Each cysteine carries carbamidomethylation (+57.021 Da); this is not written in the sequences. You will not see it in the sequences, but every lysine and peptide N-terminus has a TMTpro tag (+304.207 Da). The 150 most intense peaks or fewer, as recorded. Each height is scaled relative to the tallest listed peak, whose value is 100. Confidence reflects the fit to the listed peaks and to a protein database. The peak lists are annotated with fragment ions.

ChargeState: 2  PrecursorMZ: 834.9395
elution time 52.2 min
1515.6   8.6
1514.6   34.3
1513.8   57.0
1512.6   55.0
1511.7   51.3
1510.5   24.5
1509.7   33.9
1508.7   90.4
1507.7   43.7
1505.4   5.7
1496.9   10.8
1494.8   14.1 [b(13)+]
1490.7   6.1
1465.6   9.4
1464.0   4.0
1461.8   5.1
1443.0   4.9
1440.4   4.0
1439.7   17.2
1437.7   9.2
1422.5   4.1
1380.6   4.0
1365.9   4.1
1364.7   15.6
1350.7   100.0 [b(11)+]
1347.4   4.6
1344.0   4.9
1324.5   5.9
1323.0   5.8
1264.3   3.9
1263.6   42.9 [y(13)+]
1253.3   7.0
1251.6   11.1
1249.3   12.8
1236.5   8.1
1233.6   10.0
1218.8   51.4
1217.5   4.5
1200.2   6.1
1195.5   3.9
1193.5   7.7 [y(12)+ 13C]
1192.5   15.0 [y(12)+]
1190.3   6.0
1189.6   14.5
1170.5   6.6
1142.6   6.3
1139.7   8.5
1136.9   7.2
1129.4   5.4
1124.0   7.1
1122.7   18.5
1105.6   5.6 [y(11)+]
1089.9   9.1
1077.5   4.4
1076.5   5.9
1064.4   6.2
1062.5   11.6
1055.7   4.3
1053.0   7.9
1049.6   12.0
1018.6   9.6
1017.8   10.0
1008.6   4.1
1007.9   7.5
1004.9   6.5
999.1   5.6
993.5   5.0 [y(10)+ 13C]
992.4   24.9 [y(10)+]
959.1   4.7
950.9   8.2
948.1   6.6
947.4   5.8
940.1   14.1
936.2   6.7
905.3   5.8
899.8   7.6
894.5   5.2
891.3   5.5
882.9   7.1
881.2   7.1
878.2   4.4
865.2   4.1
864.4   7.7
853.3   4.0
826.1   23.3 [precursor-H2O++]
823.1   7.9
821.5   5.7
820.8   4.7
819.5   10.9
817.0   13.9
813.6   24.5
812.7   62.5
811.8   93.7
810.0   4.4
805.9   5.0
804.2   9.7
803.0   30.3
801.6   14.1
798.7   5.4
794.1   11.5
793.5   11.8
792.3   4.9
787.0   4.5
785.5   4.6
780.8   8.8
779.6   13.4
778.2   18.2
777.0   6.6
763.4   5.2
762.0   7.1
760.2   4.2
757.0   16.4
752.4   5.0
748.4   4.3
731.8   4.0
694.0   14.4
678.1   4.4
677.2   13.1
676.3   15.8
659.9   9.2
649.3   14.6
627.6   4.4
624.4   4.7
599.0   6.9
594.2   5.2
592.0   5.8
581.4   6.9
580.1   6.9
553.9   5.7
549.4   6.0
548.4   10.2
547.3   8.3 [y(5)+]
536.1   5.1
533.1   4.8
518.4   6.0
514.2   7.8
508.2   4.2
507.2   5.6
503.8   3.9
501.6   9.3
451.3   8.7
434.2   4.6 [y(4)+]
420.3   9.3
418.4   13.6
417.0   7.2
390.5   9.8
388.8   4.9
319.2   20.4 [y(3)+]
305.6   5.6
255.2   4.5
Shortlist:
- TASLTSAAS[Formyl]IDGSR: moderate, 75%
- TASLTS[Formyl]AASIDGSR: very low, 10%
These differ only in where the modification sits.
Source protein: Protein NDRG2 (Ndrg2, Q9QYG0); Measured neutral mass: 1667.864 Da

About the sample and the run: The sample originates from Mus musculus. Experimental condition: material: liver; mixed channels: liver from 8 mouse strains (129S1/SvImJ, A/J, C57BL/6J, CAST/EiJ, NOD/ShiLtJ, NZO/HlLtJ, PWK/PhJ, WSB/EiJ). Proteins were cut into peptides with trypsin. Measured on Orbitrap Eclipse (CID). The fragment scans are low resolution (about ±0.5 m/z).